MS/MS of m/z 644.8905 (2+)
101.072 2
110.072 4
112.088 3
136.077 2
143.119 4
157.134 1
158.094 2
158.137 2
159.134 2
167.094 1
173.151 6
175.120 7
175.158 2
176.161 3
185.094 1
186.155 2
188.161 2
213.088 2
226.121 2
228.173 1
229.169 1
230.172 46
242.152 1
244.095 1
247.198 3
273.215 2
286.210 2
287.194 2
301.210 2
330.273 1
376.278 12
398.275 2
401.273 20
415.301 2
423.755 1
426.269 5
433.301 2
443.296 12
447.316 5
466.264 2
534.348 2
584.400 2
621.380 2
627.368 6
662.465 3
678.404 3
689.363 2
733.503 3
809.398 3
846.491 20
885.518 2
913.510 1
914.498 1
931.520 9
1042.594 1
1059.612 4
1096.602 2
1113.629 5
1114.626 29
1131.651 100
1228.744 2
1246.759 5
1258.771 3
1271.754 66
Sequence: (tmt)-GRPAGSSAK(tmt) (prob. 0.99)
PTMs: a TMT 6/10/11-plex tag on the N-terminus and a TMT 6/10/11-plex tag on K9
Molecular formula: C49[13C]8H99N15[15N]2O16
Precursor error: -0.0 ppm
Taxon: Cupriavidus necator
Observed mass: 1287.766 Da
Order not shown by the fragments: P3-A4
Interpreted peaks:
101.072 2 ?
110.072 4 ?
112.088 3 imm R-NH3
136.077 2 ?
143.119 4 ?
157.134 1 ?
158.094 2 ?
158.137 2 ?
159.134 2 ?
167.094 1 ?
173.151 6 ?
175.120 7 ?
175.158 2 ?
176.161 3 ?
185.094 1 ?
186.155 2 ?
188.161 2 ?
213.088 2 ?
226.121 2 ?
228.173 1 ?
229.169 1 ?
230.172 46 intact tag
242.152 1 ?
244.095 1 ?
247.198 3 ?
273.215 2 ?
286.210 2 ?
287.194 2 b1
301.210 2 ?
330.273 1 ?
376.278 12 y1
398.275 2 ?
401.273 20 ?
415.301 2 a2
423.755 1 ?
426.269 5 b2-NH3
433.301 2 ?
443.296 12 b2
447.316 5 y2
466.264 2 ?
534.348 2 y3
584.400 2 ?
621.380 2 y4
627.368 6 ?
662.465 3 ?
678.404 3 y5
689.363 2 ?
733.503 3 ?
809.398 3 ?
846.491 20 y7
885.518 2 a8
913.510 1 b8
914.498 1 ?
931.520 9 ?
1042.594 1 ?
1059.612 4 ?
1096.602 2 ?
1113.629 5 ?
1114.626 29 ?
1131.651 100 ?
1228.744 2 ?
1246.759 5 ?
1258.771 3 ?
1271.754 66 ?

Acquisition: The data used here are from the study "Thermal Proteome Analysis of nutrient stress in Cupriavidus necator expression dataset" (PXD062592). The sample originates from Cupriavidus necator H16. The digestion used trypsin. Mass spectrometer: Q Exactive. Processing: isotope clusters collapsed and converted to charge 1; other peaks left as measured.